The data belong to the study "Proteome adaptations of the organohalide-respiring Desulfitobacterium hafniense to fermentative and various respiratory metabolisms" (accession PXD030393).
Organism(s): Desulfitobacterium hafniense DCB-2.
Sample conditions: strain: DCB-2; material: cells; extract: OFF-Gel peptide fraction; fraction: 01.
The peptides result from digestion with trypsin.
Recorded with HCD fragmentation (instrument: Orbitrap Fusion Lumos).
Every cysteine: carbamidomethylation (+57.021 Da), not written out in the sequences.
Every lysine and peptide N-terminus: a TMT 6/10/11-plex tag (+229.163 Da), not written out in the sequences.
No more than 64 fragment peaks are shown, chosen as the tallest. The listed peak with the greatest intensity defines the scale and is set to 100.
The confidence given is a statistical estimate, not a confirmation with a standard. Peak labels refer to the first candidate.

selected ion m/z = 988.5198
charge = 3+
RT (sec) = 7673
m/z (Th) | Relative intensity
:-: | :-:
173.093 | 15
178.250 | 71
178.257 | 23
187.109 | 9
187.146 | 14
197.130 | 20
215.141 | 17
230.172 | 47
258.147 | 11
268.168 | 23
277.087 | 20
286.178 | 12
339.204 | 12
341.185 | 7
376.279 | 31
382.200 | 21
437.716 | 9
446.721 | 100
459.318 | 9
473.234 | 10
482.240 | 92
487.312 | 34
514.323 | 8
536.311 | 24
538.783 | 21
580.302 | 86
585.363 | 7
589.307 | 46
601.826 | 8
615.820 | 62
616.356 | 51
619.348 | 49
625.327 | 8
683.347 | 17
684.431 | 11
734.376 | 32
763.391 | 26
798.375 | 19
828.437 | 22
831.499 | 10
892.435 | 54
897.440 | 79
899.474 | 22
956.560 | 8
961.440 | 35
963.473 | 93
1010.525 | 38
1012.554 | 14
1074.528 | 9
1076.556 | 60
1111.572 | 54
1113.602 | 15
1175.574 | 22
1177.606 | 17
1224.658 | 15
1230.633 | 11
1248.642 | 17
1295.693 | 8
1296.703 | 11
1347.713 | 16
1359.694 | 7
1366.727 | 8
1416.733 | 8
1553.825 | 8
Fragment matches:
b7: 963.473
y5-CH4SO: 897.440
b8: 1076.556
b6: 892.435
y7-CH4SO: 1111.572
b4: 616.356
y3-CH4SO: 619.348
tag ion: 230.172
y6-CH4SO: 1010.525
y5: 961.440
b3: 487.312
y4-CH4SO: 734.376
y1: 376.279
b5: 763.391
y2: 536.311
internal ALT-H2O: 268.168
b6-CH4SO: 828.437
y7: 1175.574
b7-CH4SO: 899.474
y4: 798.375
y3: 683.347
b9: 1177.606
b10: 1248.642
b11: 1347.713
y8-CH4SO: 1224.658
b9-CH4SO: 1113.602
b8-CH4SO: 1012.554
internal ALT: 286.178
internal AVS: 258.147
b10-H2O: 1230.633
y9-CH4SO+i: 1296.703
a3: 459.318
y6: 1074.528
y9-CH4SO: 1295.693
b12-H2O: 1416.733
y10-CH4SO: 1366.727
y9: 1359.694
Candidate sequences:
1) TGVEM(+15.99)EALTAVSVAALTIYDM(+15.99)CK - 99%
Modifications: oxidation on M5 and oxidation on M21; Molecular formula: C122[13C]8H217N27[15N]2O42S3; Monoisotopic mass: 2962.5107 Da; Mass error: +9.1 ppm; Matched intensity: 59%; From protein: Cyclic pyranopterin monophosphate synthase (moaC, B8FNT2); Protein's organism: Desulfitobacterium hafniense; Stretches of unproven order: T1-V3, S12-A14, A15-L16